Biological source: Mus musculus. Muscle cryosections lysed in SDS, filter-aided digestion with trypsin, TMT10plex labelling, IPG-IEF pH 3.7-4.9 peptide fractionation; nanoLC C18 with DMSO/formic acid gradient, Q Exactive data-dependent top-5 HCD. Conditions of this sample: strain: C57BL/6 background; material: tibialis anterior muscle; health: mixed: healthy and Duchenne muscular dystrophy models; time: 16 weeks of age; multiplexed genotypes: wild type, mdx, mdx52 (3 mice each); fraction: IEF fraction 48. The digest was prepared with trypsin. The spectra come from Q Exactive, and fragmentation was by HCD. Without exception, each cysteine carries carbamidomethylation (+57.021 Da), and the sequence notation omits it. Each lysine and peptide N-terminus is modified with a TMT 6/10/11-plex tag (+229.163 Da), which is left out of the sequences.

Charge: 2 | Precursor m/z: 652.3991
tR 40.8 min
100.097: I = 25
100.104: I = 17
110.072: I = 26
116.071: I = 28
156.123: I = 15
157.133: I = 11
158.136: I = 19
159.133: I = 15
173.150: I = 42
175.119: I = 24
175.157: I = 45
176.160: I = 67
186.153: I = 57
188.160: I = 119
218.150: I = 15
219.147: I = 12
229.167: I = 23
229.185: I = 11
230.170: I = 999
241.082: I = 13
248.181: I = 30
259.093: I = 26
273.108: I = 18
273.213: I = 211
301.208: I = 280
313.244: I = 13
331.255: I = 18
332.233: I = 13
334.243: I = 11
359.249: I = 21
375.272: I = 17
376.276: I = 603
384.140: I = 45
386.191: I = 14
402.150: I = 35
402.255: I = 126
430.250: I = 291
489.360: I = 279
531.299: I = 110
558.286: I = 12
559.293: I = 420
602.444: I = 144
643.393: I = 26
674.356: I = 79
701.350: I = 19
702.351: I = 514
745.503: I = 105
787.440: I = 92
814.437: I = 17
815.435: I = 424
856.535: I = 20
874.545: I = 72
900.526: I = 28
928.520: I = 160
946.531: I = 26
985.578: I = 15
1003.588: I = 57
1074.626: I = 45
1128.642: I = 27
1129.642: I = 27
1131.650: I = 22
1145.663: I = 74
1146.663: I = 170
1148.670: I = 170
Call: AEEE(me)LIK [fairly confident]
Modifications: methylation on E4; Monoisotopic mass: 1302.7801 Da; Error: +2.7 ppm; Explained intensity: 80%; Cleavages seen: 6 of 6; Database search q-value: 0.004; Precursor neutral mass: 1302.784 Da; Order not fixed by the main ion series: none
Ions assigned:
mz,ion
230.170,cleaved tag
376.276,y1
702.351,b4
815.435,b5
559.293,b3
430.250,b2
301.208,b1
489.360,y2
273.213,a1
928.520,b6
602.444,y3
402.255,a2
531.299,a3
745.503,y4
787.440,a5
674.356,a4
874.545,y5
1003.588,y6
384.140,EEE(me)-18 internal
402.150,EEE(me) internal
900.526,a6
259.093,EE internal
643.393,precursor-18(2+)
359.249,y1-17
856.535,y5-18
273.108,EE(me) internal
985.578,y6-18
386.191,EE(me)L internal
241.082,EE-18 internal